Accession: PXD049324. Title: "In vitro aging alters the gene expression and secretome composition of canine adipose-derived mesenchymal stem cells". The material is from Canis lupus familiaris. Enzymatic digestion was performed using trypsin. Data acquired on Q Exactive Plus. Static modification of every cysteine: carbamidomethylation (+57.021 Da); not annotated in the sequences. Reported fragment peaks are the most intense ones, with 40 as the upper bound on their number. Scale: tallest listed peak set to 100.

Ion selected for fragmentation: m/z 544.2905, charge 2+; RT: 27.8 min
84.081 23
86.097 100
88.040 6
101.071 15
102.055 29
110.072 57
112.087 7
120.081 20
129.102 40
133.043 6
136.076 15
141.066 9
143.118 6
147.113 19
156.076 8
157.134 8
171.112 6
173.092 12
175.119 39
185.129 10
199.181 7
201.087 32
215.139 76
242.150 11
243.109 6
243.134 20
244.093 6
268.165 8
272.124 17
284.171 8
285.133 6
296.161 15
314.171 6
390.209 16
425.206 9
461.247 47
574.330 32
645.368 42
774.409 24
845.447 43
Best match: ELAEAIASQR [99%]
PTMs: none
Calculated monoisotopic mass: 1086.5669 Da
Intensity explained: 69%
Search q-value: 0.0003
Protein: Nuclear mitotic apparatus protein 1 (NUMA1, A0A8I3N6X9)
Protein's organism: Canis lupus
Measured neutral mass: 1086.566 Da
Interpreted peaks: 175.119 = y1 | 390.209 = y3 | 461.247 = y4 | 574.330 = y5 | 645.368 = y6 | 774.409 = y7 | 845.447 = y8 | 243.134 = b2 | 314.171 = b3 | 296.161 = b3-H2O | 425.206 = b4-H2O | 102.055 = a1 | 215.139 = a2 | 157.134 = internal LA-CO | 173.092 = internal AE-CO | 185.129 = internal LA | 201.087 = internal AE | 272.124 = internal AEA | 86.097 = immonium L/I | 101.071 = immonium Q | 112.087 = immonium R-NH3